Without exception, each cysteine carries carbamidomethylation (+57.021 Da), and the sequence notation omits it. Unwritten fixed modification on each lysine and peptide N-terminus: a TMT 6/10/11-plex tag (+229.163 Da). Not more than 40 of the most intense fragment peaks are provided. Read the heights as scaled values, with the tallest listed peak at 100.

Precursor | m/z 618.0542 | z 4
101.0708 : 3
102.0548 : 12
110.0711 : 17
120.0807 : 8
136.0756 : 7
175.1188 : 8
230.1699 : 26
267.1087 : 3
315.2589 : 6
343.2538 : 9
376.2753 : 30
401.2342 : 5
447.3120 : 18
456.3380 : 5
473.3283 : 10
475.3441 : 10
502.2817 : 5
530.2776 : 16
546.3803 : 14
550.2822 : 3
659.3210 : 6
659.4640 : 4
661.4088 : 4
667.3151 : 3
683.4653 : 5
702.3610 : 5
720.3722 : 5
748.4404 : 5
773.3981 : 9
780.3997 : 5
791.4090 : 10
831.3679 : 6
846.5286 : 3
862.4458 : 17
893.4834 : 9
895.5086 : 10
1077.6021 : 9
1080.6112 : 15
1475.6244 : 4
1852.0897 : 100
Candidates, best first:
* GNEEGDSSGFEHVFSGEVK	99%
Modifications: only the fixed ones; Chemical formula: C101[13C]8H163N25[15N]2O38; Calculated monoisotopic mass: 2468.1861 Da; Precursor error: +0.6 ppm; Explained intensity: 36%; Backbone bonds with an ion: 10 of 18; Source protein: Uridylate-specific endoribonuclease (ENDOU, P21128); Observed mass: 2468.188 Da; Order not shown by the fragments: G1-N2, G5-D6, S7-H12, G16-E17
Peak labels:
101.0708 : 3 ?
102.0548 : 12 E immonium
110.0711 : 17 H immonium
120.0807 : 8 F immonium
136.0756 : 7 ?
175.1188 : 8 ?
230.1699 : 26 intact tag
267.1087 : 3 ?
315.2589 : 6 ?
343.2538 : 9 ?
376.2753 : 30 y1
401.2342 : 5 b2
447.3120 : 18 ?
456.3380 : 5 ?
473.3283 : 10 ?
475.3441 : 10 y2
502.2817 : 5 a3
530.2776 : 16 b3
546.3803 : 14 ?
550.2822 : 3 ?
659.3210 : 6 b4
659.4640 : 4 ?
661.4088 : 4 y4
667.3151 : 3 ?
683.4653 : 5 ?
702.3610 : 5 ?
720.3722 : 5 ?
748.4404 : 5 y5
773.3981 : 9 ?
780.3997 : 5 ?
791.4090 : 10 ?
831.3679 : 6 b6
846.5286 : 3 ?
862.4458 : 17 ?
893.4834 : 9 ?
895.5086 : 10 y6
1077.6021 : 9 ?
1080.6112 : 15 ?
1475.6244 : 4 b12
1852.0897 : 100 ?

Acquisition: The sample was sourced from Homo sapiens. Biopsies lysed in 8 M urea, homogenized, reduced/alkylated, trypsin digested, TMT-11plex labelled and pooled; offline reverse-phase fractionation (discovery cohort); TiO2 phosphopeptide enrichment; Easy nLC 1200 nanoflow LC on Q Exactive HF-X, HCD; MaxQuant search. Experimental condition: material: esophageal biopsy; multiplexed: Barrett's esophagus, paired adjacent normal and non-Barrett's control biopsies. Digest: trypsin. The data come from Q Exactive HF-X. Charge deconvolution was applied to those fragments whose charge was readable.